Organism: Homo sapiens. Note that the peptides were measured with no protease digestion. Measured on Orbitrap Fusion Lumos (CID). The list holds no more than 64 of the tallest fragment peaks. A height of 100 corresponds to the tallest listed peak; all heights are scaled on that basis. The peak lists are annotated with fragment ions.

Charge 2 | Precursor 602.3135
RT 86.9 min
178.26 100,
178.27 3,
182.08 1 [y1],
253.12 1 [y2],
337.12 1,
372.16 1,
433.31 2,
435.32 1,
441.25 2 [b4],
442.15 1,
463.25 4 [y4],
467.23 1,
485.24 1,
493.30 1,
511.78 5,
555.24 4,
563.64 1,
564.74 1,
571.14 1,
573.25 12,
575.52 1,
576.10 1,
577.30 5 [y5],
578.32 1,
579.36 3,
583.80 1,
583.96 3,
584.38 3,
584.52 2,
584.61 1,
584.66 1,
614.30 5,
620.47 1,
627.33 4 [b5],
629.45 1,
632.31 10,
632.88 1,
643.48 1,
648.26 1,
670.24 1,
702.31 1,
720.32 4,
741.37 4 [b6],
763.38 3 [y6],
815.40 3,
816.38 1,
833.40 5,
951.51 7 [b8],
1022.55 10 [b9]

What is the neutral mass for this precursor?
With 1.00728 as the proton mass, (m/z − 1.00728) × 2 = 1202.612 Da.

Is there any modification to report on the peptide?
No modifications to list.

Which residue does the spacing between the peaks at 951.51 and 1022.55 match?
The gap equals 71.04 and corresponds to alanine (A), which has a residue mass of 71.04.

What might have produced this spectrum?
FPPVWNPIAY
How sure: firm

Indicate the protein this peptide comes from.
Amine oxidase [flavin-containing] A (MAOA, P21397), residues 112 to 121.

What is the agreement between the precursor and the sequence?
theoretical_mz=602.3135; error=0.0 ppm.

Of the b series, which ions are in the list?
b4, b5, b6, b8 and b9.